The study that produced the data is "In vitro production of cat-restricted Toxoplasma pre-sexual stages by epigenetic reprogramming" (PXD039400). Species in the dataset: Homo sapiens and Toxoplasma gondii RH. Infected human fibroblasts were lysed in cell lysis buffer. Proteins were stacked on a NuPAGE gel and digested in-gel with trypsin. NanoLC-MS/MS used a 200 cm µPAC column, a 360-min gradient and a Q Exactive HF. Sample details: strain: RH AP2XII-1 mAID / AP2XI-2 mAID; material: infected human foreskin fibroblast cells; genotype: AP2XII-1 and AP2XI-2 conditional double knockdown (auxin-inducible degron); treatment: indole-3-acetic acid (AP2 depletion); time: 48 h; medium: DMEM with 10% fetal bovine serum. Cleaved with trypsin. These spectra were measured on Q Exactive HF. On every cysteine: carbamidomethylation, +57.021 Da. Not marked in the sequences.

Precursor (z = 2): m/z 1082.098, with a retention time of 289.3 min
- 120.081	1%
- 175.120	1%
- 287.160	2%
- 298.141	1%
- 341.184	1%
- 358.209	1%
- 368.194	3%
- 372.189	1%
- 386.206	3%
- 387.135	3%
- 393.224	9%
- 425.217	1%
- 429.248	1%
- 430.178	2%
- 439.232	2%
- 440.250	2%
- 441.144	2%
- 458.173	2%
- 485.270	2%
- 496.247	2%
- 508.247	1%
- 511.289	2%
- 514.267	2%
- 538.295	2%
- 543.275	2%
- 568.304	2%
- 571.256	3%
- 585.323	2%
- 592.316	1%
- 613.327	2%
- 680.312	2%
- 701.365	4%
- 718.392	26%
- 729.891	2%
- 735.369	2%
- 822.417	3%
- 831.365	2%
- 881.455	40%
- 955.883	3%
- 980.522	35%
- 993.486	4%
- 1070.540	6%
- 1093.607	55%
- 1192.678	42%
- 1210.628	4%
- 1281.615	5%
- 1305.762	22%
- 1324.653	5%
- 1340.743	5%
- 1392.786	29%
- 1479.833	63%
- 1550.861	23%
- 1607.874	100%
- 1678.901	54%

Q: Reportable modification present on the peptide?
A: No, none.

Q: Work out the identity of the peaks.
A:
  175.12 y1 +R
  393.22 y3 +FA
  508.25 y4 +D
  718.39 y6 +PL
  881.46 y7 +Y
  980.52 y8 +V
  1093.61 y9 +I
  1192.68 y10 +V
  1305.76 y11 +L
  1392.79 y12 +S
  1479.83 y13 +S
  1550.86 y14 +A
  1607.87 y15 +G
  1678.90 y16 +A
  372.19 b5
  485.27 b6 +L
  613.33 b8 +AG
  701.37 y6-NH3
  538.30 b7-H2O
  120.08 immonium F

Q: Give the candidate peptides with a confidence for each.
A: VASGGLAGASSLVIVYPLDFAR, confident, 99%

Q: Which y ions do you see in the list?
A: y1, y3, y4, y6, y7, y8, y9, y10, y11, y12, y13, y14, y15 and y16.